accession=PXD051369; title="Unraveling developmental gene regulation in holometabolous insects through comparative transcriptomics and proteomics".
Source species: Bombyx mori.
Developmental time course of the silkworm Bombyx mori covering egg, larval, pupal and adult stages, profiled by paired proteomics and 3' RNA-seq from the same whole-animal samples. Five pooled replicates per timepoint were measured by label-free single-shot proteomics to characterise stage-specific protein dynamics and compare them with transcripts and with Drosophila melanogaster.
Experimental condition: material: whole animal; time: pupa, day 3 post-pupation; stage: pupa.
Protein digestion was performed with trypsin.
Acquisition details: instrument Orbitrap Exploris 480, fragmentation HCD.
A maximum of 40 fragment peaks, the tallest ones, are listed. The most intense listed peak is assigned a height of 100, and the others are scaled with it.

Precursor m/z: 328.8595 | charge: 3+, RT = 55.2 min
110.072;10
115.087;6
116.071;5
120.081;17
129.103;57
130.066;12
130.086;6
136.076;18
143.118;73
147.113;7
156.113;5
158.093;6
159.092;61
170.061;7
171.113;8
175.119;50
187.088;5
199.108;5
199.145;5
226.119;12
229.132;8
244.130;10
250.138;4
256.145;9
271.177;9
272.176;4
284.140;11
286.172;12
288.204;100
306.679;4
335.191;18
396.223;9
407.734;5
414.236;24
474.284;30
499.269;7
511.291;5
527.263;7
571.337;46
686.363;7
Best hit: GLKDPWIR - 99%
Calculated monoisotopic mass: 983.5553 Da; Error: +1.4 ppm; Explained intensity: 70%; Source protein: NADH dehydrogenase [ubiquinone] 1 beta subcomplex subunit 3 (101737774, A0A8R1WKH5); Location: 37-44; Organism: Bombyx mori; Order not shown by the fragments: G1-L2
Fragment ions:
110.072;10 ?
115.087;6 ?
116.071;5 ?
120.081;17 ?
129.103;57 ?
130.066;12 ?
130.086;6 ?
136.076;18 ?
143.118;73 a2
147.113;7 ?
156.113;5 ?
158.093;6 y1-17
159.092;61 imm(W)
170.061;7 ?
171.113;8 b2
175.119;50 y1
187.088;5 ?
199.108;5 b4-17^2
199.145;5 ?
226.119;12 ?
229.132;8 y3-17^2
244.130;10 int KD
250.138;4 ?
256.145;9 b5^2
271.177;9 y2-17
272.176;4 ?
284.140;11 int PW
286.172;12 y4^2
288.204;100 y2
306.679;4 ?
335.191;18 ?
396.223;9 b4-18
407.734;5 y6^2
414.236;24 b4
474.284;30 y3
499.269;7 ?
511.291;5 b5
527.263;7 int KDPW
571.337;46 y4
686.363;7 y5